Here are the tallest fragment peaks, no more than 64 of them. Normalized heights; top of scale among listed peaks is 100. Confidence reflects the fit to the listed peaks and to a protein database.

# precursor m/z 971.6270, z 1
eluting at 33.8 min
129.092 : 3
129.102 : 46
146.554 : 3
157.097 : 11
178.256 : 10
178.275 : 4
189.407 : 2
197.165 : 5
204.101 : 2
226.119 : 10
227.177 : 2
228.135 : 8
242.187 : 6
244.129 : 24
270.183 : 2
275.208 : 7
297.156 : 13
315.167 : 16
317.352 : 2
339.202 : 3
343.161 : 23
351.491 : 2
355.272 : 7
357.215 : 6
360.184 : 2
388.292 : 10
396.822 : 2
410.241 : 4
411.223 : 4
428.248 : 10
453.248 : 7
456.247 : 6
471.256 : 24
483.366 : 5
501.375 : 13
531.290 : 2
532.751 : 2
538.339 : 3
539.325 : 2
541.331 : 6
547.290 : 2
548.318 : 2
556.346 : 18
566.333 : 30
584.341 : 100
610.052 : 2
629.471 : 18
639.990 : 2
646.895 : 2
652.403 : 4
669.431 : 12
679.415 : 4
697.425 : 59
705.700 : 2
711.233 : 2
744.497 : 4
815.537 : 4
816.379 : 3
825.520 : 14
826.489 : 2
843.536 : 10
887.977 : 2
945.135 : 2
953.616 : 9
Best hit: GVADKILKK (confident, 99%)
Modified residues: none
Explained intensity: 79%
Cleavages seen: 7 of 8
Species: Homo sapiens
Order not shown by the fragments: G1-V2
What each peak is: 584.34 b6 | 697.43 b7 | 129.10 a2 | 566.33 b6-H2O | 471.26 b5 | 244.13 int. DK | 343.16 b4 | 629.47 y5 | 556.35 a6 | 315.17 a4 | 825.52 b8 | 501.38 y4 | 669.43 a7 | 157.10 b2 | 428.25 int. ADKI | 388.29 y3 | 953.62 prec-H2O | 228.14 b3 | 355.27 int. KIL | 275.21 y2 | 453.25 b5-H2O | 242.19 int. KI | 357.22 int. DKI | 483.37 y4-H2O | 744.50 y6 | 679.42 b7-H2O | 815.54 y7 | 227.18 int. IL

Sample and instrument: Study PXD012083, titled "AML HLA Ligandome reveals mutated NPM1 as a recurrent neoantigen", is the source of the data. Organism(s): Homo sapiens. The sample: clinical group: acute myeloid leukemia; extract: HLA-bound peptides (immunoprecipitation). The workflow contained no protease digestion step. Fragment ions were generated by HCD.